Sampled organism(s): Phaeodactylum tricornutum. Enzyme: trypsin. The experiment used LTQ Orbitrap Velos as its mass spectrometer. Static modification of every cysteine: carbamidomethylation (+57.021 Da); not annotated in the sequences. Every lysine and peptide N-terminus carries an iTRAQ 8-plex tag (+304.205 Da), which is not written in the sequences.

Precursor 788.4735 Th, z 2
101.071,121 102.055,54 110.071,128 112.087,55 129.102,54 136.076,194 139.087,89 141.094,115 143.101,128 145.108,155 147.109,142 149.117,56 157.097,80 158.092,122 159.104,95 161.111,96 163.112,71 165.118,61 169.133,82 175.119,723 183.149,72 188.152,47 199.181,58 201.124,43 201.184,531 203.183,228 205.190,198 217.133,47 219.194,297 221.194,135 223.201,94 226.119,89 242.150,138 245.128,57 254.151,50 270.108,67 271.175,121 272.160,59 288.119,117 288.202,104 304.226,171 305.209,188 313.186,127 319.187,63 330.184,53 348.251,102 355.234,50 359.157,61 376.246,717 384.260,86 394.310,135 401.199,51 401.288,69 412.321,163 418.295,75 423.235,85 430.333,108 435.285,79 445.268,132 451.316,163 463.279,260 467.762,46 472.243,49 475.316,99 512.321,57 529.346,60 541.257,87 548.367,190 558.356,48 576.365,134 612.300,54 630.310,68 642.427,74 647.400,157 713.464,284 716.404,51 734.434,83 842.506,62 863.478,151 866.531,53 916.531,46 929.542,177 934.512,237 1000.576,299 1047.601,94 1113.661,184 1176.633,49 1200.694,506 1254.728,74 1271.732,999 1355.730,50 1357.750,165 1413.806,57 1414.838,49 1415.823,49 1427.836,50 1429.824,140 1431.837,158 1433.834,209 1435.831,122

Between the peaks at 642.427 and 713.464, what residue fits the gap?
Spacing 71.037 -> alanine (A), residue mass 71.037.

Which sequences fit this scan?
ASLASEALQLLR
Assignment confidence: firm, 99%
Also possible: n/a

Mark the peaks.
175.119 y1
376.246 b1
1200.694 y11
1000.576 y9
713.464 y6
463.279 b2
934.512 b7
548.367 a3
1113.661 y10
929.542 y8
647.400 b4
863.478 b6
242.150 internal LQ
576.365 b3
445.268 b2-18
313.186 internal ALQ
158.092 y1-17
271.175 y2-17
101.071 Imm-Q
288.119 internal ASE
288.202 y2
348.251 a1
1047.601 b8
384.260 y3-17
734.434 b5
435.285 a2
642.427 y5
401.288 y3
270.108 internal ASE-18
842.506 y7
359.157 internal ASEA
529.346 y4
272.160 internal SLA
512.321 y4-17
112.087 Imm-R-17
102.055 Imm-E
254.151 internal SLA-18
355.234 internal LQL
558.356 b3-18
201.124 internal SL

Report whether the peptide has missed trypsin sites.
The peptide contains none.